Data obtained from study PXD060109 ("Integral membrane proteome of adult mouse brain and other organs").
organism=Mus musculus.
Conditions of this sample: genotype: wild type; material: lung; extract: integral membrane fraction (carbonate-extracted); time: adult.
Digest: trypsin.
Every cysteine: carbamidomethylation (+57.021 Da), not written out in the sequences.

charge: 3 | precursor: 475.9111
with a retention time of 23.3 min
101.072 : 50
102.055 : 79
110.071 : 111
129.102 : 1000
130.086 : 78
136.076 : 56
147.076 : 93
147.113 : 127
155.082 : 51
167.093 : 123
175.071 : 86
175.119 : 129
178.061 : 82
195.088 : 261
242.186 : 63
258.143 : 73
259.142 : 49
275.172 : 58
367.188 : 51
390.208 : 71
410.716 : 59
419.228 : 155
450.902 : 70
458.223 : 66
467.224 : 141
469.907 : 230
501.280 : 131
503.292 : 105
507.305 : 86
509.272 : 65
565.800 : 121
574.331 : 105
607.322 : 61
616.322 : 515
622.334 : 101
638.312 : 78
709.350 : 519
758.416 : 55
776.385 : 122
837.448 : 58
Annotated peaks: {"175.119": "y1 +R", "574.331": "y5", "758.416": "y7 +PS", "501.280": "y9^2 +SR", "565.800": "y10^2 +E", "616.322": "y11^2 +T", "195.088": "b2 +GH", "607.322": "y11-18^2", "167.093": "a2", "469.907": "parent-18^3", "101.072": "Q immonium", "102.055": "E immonium", "110.071": "H immonium"}
Call: GHTESRPSSLAQR
ID confidence: 99%
PTMs: none | Formula: C57H96N22O21 | Theoretical neutral mass: 1424.7120 Da | Explained intensity: 36% | Bond coverage: 6 of 12 | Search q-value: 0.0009 | Protein match: 182 kDa tankyrase-1-binding protein (Tnks1bp1, P58871) | Residues: 414-426 | Organism: Mus musculus | Order not shown by the fragments: G1-H2, S5-R6, P7-S8, S9-Q12